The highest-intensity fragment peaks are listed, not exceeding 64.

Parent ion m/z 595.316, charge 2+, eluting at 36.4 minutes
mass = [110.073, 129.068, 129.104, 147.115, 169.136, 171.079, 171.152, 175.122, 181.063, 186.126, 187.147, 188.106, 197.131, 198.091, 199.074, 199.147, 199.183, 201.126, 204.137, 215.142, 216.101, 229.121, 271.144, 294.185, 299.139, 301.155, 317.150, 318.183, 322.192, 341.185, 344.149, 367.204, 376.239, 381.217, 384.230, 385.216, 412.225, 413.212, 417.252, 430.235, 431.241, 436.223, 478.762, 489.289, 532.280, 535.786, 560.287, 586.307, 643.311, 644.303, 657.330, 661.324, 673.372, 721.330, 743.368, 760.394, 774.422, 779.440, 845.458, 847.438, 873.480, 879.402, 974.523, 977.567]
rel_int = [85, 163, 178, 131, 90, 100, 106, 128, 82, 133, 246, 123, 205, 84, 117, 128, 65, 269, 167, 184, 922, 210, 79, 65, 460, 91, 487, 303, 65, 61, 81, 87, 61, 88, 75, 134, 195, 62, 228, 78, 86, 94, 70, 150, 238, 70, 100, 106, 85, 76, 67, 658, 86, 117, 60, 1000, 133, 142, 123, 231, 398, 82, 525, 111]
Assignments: 147.115 -> y1 | 204.137 -> y2 | 318.183 -> y3 | 417.252 -> y4 | 532.280 -> y5 | 661.324 -> y6 | 760.394 -> y7 | 873.480 -> y8 | 974.523 -> y9 | 216.101 -> b2 | 317.150 -> b3 | 430.235 -> b4 | 129.104 -> y1-H2O | 186.126 -> y2-H2O | 301.155 -> y3-NH3 | 643.311 -> y6-H2O | 644.303 -> y6-NH3 | 743.368 -> y7-NH3 | 478.762 -> y9-H2O²⁺ | 535.786 -> y10-H2O²⁺ | 198.091 -> b2-H2O | 199.074 -> b2-NH3 | 299.139 -> b3-H2O | 412.225 -> b4-H2O | 413.212 -> b4-NH3 | 188.106 -> a2 | 586.307 -> parent-H2O²⁺ | 201.126 -> internal VE-CO | 229.121 -> internal VE | 271.144 -> internal VNG | 344.149 -> internal VED
Putative peptide: TNTLVEDVNGK
Confidence: 0.99
PTMs: none
Cleavages seen: 9 of 10
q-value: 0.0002
Protein match: DUF948 domain-containing protein (BTBSAS_200006, A0A1D2JX49)
Species: Brochothrix thermosphacta
Order not shown by the fragments: T1-N2
Looks chimeric with: LTEATLEANAR [z=2] - 175.122 -> y1 | 215.142 -> b2 | 431.241 -> y4 | 560.287 -> y5 | 673.372 -> y6 | 774.422 -> y7 | 845.458 -> y8

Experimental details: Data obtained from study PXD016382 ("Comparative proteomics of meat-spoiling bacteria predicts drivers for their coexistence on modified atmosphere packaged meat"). Sample details: material: bacterial cells; medium: meat simulation medium; time: exponential growth phase. Digestion protease: trypsin. Spectra were acquired by HCD fragmentation; the instrument was Q Exactive HF-X.